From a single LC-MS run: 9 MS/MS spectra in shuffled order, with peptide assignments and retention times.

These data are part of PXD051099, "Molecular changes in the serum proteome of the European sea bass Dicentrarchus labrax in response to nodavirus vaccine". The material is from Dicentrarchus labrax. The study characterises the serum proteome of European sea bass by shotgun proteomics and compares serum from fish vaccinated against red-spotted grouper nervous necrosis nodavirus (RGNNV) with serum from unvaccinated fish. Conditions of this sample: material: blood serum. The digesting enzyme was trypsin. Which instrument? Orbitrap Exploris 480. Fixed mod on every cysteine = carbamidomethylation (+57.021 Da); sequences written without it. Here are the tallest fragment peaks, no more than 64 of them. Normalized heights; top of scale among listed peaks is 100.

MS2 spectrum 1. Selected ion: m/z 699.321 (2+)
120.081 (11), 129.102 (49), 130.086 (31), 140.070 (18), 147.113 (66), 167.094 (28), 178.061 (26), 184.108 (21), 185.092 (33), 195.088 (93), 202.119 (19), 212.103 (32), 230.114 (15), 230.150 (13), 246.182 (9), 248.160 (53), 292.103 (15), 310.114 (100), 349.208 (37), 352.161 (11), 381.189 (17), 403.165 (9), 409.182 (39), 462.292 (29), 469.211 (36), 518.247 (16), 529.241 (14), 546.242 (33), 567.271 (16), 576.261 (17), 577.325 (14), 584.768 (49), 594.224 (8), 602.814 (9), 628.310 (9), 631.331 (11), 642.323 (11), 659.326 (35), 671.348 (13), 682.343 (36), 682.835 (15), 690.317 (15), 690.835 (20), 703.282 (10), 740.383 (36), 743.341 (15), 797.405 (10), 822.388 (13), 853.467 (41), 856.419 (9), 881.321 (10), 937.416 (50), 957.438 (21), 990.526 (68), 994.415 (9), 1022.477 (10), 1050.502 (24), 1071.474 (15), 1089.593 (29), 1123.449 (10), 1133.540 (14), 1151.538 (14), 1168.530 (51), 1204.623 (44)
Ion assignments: 147.11 = y1 | 246.18 = y2 | 797.41 = y7 | 957.44 = y8 | 1071.47 = y9 | 1168.53 = y10 | 584.77 = y10++ | 230.11 = b2 | 129.10 = y1-H2O | 130.09 = y1-NH3 | 576.26 = y10-NH3++ | 212.10 = b2-H2O | 202.12 = a2 | 690.32 = precursor-H2O++ | 120.08 = imm(F)
Rank 1: QTPNCDTTSFVK
Conf.: very strong, 99%
tR = 30.4 min

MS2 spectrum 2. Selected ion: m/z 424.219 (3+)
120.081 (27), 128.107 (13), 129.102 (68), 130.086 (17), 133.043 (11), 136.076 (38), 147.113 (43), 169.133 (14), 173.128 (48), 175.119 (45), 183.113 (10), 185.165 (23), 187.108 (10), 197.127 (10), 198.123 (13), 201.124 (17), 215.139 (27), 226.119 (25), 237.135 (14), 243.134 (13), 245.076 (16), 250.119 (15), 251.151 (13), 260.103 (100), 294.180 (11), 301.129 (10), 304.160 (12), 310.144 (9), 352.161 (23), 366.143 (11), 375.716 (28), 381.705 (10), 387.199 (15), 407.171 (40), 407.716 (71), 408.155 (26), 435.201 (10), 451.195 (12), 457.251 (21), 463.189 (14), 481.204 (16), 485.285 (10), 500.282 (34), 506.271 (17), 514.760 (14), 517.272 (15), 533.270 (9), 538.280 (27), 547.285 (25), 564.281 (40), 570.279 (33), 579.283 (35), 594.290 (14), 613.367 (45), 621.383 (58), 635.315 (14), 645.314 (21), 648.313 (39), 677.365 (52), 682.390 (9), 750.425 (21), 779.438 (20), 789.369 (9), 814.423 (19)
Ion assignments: 175.12 = y1 | 304.16 = y2 | 451.20 = y3 | 564.28 = y4 | 677.37 = y5 | 814.42 = y6 | 407.72 = y6++ | 457.25 = y7++ | 514.76 = y8++ | 579.28 = y9++ | 243.13 = b2 | 594.29 = b5 | 387.20 = y3-CH4SO | 500.28 = y4-CH4SO | 613.37 = y5-CH4SO | 750.43 = y6-CH4SO | 375.72 = y6-CH4SO++ | 547.29 = y9-CH4SO++ | 570.28 = y9-H2O++ | 215.14 = a2 | 352.16 = internal DVH | 481.20 = internal EDVH
Rank 1: IEDVHLLM[Oxidation]ER
Conf.: very strong, 99%
tR = 38.2 min

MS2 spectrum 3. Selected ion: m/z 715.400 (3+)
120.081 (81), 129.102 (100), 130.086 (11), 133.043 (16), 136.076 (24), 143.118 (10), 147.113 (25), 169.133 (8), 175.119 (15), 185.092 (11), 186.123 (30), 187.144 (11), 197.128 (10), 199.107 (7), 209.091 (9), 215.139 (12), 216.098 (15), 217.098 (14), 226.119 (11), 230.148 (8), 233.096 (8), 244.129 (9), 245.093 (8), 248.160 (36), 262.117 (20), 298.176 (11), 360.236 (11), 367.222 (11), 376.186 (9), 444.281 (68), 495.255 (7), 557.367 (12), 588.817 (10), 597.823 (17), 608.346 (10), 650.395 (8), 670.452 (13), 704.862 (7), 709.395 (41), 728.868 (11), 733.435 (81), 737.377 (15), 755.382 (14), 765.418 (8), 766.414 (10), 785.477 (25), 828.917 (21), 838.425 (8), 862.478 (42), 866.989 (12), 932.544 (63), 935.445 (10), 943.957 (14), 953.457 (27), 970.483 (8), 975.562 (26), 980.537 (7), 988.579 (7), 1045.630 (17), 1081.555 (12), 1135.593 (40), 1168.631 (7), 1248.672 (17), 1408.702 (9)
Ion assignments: 147.11 = y1 | 248.16 = y2 | 444.28 = y4 | 557.37 = y5 | 670.45 = y6 | 785.48 = y7 | 932.54 = y8 | 1045.63 = y9 | 866.99 = y15++ | 129.10 = y1-H2O | 130.09 = y1-NH3 | 230.15 = y2-H2O | 209.09 = b2-H2O | 495.26 = b5-H2O | 608.35 = b6-H2O | 737.38 = b7-H2O | 838.43 = b8-H2O | 953.46 = b9-H2O | 1081.56 = b10-H2O | 597.82 = b11-H2O++ | 728.87 = b13-H2O++ | 199.11 = a2 | 709.40 = precursor-H2O+++ | 169.13 = internal PV-CO | 186.12 = internal GK | 187.14 = internal TL-CO | 197.13 = internal PV | 215.14 = internal TL | 244.13 = internal DK | 298.18 = internal PVT | 376.19 = internal IFD | 120.08 = imm(F)
Rank 1: EPGKTLETDKIFDLLPVTK
Conf.: very strong, 99%
tR = 76.9 min

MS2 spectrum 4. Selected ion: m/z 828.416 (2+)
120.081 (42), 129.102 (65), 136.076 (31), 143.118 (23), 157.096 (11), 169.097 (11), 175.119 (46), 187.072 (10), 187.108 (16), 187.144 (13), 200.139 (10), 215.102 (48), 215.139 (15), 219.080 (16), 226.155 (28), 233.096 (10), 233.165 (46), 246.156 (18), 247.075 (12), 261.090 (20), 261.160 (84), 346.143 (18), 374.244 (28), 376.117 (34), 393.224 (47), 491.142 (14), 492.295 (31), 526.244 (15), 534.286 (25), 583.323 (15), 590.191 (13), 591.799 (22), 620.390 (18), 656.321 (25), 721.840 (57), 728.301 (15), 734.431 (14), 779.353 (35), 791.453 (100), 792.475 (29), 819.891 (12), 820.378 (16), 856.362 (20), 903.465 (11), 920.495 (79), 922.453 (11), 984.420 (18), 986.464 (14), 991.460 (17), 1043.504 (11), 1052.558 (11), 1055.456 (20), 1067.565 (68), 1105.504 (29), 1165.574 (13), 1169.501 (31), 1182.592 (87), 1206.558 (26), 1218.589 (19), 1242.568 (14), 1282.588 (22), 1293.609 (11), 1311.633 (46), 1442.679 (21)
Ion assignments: 175.12 = y1 | 526.24 = y4 | 728.30 = y6 | 856.36 = y7 | 984.42 = y8 | 1055.46 = y9 | 1169.50 = y10 | 1282.59 = y11 | 261.16 = b2 | 374.24 = b3 | 991.46 = y9-CH4SO | 1105.50 = y10-CH4SO | 1218.59 = y11-CH4SO | 233.17 = a2 | 120.08 = imm(F)
Rank 1: FLILNAQQSDGM[Oxidation]FR
Conf.: very strong, 99%
tR = 69.3 min

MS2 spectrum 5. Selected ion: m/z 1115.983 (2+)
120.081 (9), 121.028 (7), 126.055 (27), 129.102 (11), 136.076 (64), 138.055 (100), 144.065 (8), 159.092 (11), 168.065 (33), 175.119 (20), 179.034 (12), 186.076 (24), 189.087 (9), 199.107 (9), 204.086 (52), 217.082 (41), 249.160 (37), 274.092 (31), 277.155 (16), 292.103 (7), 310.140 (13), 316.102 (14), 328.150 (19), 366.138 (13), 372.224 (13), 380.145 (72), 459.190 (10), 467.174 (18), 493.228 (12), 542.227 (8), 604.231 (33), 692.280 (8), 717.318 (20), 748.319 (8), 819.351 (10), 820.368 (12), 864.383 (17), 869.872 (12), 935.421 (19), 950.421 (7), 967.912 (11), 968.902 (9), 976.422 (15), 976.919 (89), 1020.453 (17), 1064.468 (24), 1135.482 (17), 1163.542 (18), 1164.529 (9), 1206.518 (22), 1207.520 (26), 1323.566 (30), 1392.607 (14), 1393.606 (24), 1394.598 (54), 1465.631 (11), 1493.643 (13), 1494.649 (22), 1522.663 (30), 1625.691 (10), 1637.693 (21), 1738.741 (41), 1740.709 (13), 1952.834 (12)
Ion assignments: 467.17 = y3 | 604.23 = y4 | 717.32 = y5 | 864.38 = y6 | 935.42 = y7 | 1064.47 = y8 | 1163.54 = y9 | 1323.57 = y10 | 1394.60 = y11 | 1465.63 = y12 | 1522.66 = y13 | 1637.69 = y14 | 819.35 = y14++ | 1738.74 = y15 | 869.87 = y15++ | 217.08 = b2 | 380.15 = b3 | 493.23 = b4 | 129.10 = y1-H2O | 748.32 = b7-H2O | 189.09 = a2 | 249.16 = internal YI-CO | 277.16 = internal YI | 120.08 = imm(F) | 136.08 = imm(Y)
Rank 1: SEYITDGAACVEAFLHCCK
Conf.: very strong, 99%
tR = 82.3 min

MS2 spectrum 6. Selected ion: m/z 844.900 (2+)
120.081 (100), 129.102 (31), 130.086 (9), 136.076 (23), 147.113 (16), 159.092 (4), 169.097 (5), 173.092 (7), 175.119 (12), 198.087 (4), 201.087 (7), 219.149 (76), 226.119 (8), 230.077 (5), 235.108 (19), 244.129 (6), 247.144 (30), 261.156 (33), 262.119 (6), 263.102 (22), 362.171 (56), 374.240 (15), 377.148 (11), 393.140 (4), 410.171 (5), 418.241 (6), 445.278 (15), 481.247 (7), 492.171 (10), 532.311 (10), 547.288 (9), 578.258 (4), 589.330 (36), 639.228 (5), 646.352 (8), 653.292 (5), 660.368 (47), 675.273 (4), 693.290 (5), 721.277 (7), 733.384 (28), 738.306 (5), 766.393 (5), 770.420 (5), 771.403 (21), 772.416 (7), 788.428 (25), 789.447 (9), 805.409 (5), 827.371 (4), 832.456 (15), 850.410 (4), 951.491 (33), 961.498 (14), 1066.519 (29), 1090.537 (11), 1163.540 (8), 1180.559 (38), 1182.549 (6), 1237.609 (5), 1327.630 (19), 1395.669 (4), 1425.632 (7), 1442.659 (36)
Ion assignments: 147.11 = y1 | 261.16 = y2 | 374.24 = y3 | 445.28 = y4 | 532.31 = y5 | 589.33 = y6 | 660.37 = y7 | 788.43 = y8 | 951.49 = y9 | 1066.52 = y10 | 1180.56 = y11 | 1327.63 = y12 | 1442.66 = y13 | 247.14 = b2 | 362.17 = b3 | 738.31 = b6 | 129.10 = y1-H2O | 130.09 = y1-NH3 | 244.13 = y2-NH3 | 770.42 = y8-H2O | 771.40 = y8-NH3 | 1163.54 = y11-NH3 | 1425.63 = y13-NH3 | 721.28 = b6-NH3 | 219.15 = a2 | 230.08 = internal ND | 235.11 = internal FD-CO | 262.12 = internal FN | 263.10 = internal FD | 377.15 = internal DFN | 393.14 = internal NDY | 410.17 = internal FDF | 492.17 = internal DFND | 120.08 = imm(F) | 136.08 = imm(Y)
Rank 1: VFDFNDYQAGSALNK
Conf.: very strong, 99%
Further peaks fit a co-eluting peptide: AEVDHTLKLEGTFEEVSVEAATR, 3+, precursor 844.42. Ions: 175.12 = y1 | 201.09 = b2 | 418.24 = y4 | 547.29 = y5 | 646.35 = y6 | 653.29 = b6 | 733.38 = y7 | 832.46 = y8 | 961.50 = y9 | 1090.54 = y10 | 1237.61 = y11 | 1395.67 = y13
tR = 67.3 min

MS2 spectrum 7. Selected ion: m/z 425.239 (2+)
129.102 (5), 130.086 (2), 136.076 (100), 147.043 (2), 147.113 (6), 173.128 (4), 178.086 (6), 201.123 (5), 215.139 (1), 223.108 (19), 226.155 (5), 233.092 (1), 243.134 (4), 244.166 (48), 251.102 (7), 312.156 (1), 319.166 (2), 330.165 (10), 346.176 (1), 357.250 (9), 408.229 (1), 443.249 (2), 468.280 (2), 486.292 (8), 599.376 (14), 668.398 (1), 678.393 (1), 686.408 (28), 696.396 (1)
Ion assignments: 147.11 = y1 | 244.17 = y2 | 357.25 = y3 | 486.29 = y4 | 599.38 = y5 | 686.41 = y6 | 251.10 = b2 | 129.10 = y1-H2O | 130.09 = y1-NH3 | 226.16 = y2-H2O | 468.28 = y4-H2O | 668.40 = y6-H2O | 233.09 = b2-H2O | 346.18 = b3-H2O | 223.11 = a2 | 173.13 = internal SI-CO | 201.12 = internal SI | 215.14 = internal IE-CO | 243.13 = internal IE | 312.16 = internal SIE-H2O | 330.17 = internal SIE | 443.25 = internal SIEL | 136.08 = imm(Y)
Rank 1: YSIELPK
Conf.: very strong, 99%
tR = 48.2 min

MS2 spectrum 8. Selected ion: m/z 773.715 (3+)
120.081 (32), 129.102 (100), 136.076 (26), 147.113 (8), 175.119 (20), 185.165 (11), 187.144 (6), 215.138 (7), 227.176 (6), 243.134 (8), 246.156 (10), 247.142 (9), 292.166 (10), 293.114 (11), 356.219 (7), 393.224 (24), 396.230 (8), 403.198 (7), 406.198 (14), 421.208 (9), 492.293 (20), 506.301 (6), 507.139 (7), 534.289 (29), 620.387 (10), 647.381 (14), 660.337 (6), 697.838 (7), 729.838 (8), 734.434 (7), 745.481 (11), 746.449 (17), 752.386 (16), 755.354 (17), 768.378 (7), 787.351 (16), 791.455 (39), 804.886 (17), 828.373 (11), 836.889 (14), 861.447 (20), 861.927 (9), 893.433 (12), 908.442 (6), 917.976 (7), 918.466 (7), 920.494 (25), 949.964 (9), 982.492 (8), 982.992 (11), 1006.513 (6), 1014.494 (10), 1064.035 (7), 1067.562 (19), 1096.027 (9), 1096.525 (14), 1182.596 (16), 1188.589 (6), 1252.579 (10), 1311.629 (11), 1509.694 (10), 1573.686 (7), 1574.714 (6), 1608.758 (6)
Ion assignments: 175.12 = y1 | 246.16 = y2 | 393.22 = y3 | 492.29 = y4 | 620.39 = y5 | 734.43 = y6 | 791.46 = y7 | 396.23 = y7++ | 920.49 = y8 | 1067.56 = y9 | 1182.60 = y10 | 1311.63 = y11 | 729.84 = y12++ | 1573.69 = y13 | 787.35 = y13++ | 836.89 = y14++ | 893.43 = y15++ | 949.96 = y16++ | 1014.49 = y17++ | 1096.03 = y18++ | 292.17 = b2 | 421.21 = b3 | 534.29 = b4 | 647.38 = b5 | 746.45 = b6 | 1252.58 = b10 | 697.84 = y12-CH4SO++ | 1509.69 = y13-CH4SO | 755.35 = y13-CH4SO++ | 1608.76 = y14-CH4SO | 804.89 = y14-CH4SO++ | 828.37 = y14-NH3++ | 917.98 = y16-CH4SO++ | 982.49 = y17-CH4SO++ | 403.20 = b3-H2O | 506.30 = a4 | 752.39 = precursor-CH4SO+++ | 215.14 = internal EL-CO | 227.18 = internal LL | 243.13 = internal EL | 247.14 = internal VF | 293.11 = internal YE | 356.22 = internal ELL | 406.20 = internal YEL | 507.14 = internal DM[Oxidation]ED | 120.08 = imm(F) | 136.08 = imm(Y) | 982.99 = y17-CH4SO++ isotope | 1096.53 = y18++ isotope
Rank 1: KYELLVDM[Oxidation]EDFEGNKVFAR
Conf.: very strong, 99%
tR = 65.2 min

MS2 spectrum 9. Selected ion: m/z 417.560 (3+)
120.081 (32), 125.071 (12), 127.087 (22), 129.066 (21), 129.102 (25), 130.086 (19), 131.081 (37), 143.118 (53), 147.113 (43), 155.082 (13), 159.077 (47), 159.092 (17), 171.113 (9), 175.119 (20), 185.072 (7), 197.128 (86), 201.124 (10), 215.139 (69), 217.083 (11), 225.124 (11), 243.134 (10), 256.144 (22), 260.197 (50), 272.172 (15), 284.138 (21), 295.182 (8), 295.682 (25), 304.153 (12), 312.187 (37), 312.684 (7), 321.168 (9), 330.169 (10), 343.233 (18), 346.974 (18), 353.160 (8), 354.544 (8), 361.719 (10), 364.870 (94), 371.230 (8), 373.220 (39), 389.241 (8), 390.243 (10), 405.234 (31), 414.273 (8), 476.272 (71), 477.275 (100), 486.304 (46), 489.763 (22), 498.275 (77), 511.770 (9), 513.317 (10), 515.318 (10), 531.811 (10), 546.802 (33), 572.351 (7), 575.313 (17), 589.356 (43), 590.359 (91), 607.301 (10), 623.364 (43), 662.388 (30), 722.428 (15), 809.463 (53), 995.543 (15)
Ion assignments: 175.12 = y1 | 272.17 = y2 | 373.22 = y3 | 486.30 = y4 | 623.36 = y5 | 312.19 = y5++ | 722.43 = y6 | 361.72 = y6++ | 809.46 = y7 | 405.23 = y7++ | 995.54 = y8 | 498.28 = y8++ | 546.80 = y9++ | 364.87 = y9+++ | 575.31 = y10++ | 159.08 = b2 | 489.76 = y8-NH3++ | 131.08 = a2 | 607.30 = internal PWSVH | 159.09 = imm(W)
Rank 1: TGPWSVHITPR
Conf.: very strong, 99%
tR = 41.8 min